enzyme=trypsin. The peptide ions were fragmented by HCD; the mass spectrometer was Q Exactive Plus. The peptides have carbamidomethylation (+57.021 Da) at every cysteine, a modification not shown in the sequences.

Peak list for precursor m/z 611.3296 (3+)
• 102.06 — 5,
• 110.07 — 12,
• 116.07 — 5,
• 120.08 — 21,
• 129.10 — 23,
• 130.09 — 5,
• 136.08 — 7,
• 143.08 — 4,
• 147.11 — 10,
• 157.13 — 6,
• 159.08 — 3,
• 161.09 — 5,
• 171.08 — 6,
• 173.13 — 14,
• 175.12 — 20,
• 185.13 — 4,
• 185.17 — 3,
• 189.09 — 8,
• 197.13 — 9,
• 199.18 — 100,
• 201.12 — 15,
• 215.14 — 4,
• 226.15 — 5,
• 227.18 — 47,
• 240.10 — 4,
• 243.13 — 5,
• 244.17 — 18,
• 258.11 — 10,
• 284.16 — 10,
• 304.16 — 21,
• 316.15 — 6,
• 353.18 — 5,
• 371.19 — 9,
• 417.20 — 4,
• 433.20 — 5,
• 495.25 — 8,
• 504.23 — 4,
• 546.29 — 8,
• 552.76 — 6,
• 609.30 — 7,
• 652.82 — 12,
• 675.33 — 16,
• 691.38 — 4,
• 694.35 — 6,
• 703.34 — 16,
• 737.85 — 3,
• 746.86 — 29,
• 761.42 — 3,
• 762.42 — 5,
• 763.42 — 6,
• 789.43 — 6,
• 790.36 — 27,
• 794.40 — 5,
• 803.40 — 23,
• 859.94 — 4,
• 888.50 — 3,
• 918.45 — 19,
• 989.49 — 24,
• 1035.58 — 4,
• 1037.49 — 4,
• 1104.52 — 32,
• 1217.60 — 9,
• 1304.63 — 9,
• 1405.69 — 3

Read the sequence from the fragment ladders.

A precursor at m/z 611.3296 with charge 3+ means a neutral mass of 1830.967 Da.

Beginning at water plus a proton (19.018), read the y ions from the C-terminus:
y1 175.12: +156.10 = R
y2 304.16: +129.04 = E
y3 433.20: +129.04 = E
y4 546.29: +113.09 = L/I
y5 675.33: +129.04 = E
y6 790.36: +115.03 = D
y7 918.45: +128.09 = K
y8 989.49: +71.04 = A
y9 1104.52: +115.03 = D
y10 1217.60: +113.08 = L/I
y11 1304.63: +87.03 = S
y12 1405.69: +101.06 = T
What remains between the final y ion and the whole peptide (MH+)? 426.28 = an unread stretch

Putting the steps together: {426.28}TSLDAKDELEER. This is not a full sequence. L stands for leucine or isoleucine, which have the same mass.

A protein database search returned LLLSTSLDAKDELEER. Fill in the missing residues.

LLLS weighs 426.284, for the gap of 426.28.
Whole peptide: calculated 1830.957 Da, measured 1830.967.

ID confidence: 99%
Assignments:
- 102.06: imm(E)
- 161.09: int. ST-CO
- 171.08: int. ST-H2O
- 173.13: int. LS-CO
- 175.12: y1
- 189.09: int. ST
- 199.18: a2
- 201.12: int. LS
- 215.14: int. EL-CO
- 227.18: b2
- 243.13: int. EL
- 304.16: y2
- 316.15: int. SLD
- 417.20: int. TSLD
- 433.20: y3
- 495.25: y8^2
- 546.29: y4
- 552.76: y9^2
- 609.30: y10^2
- 652.82: y11^2
- 675.33: y5
- 691.38: b13-H2O^2
- 703.34: y12^2
- 737.85: y13-H2O^2
- 746.86: y13^2
- 790.36: y6
- 794.40: y14-H2O^2
- 803.40: y14^2
- 859.94: y15^2
- 918.45: y7
- 989.49: y8
- 1104.52: y9
- 1217.60: y10
- 1304.63: y11
- 1405.69: y12